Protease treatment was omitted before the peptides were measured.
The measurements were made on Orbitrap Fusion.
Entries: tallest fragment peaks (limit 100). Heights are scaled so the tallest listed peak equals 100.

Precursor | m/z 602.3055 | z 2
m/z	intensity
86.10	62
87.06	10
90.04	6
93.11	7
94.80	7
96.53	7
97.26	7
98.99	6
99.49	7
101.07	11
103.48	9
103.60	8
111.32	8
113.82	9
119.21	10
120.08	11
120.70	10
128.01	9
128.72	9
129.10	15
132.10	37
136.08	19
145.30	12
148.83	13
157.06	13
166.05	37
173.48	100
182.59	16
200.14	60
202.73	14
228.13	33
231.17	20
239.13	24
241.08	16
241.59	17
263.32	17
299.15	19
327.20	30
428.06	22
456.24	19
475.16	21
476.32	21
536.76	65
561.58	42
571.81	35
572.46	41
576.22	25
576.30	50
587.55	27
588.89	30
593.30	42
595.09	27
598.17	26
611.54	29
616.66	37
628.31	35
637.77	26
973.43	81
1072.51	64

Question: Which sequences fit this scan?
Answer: NLVDWSSGNVL (99%)

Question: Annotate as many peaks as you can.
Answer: 132.10 y1, 231.17 y2, 576.30 y6, 228.13 b2, 327.20 b3, 628.31 b5, 973.43 b9, 1072.51 b10, 87.06 a1, 200.14 a2, 593.30 precursor-H2O^2, 86.10 imm(L/I)

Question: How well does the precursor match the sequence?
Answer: Calculation gives m/z 602.3039, hence an error of +2.7 ppm.

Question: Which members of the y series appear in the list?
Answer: y1, y2 and y6.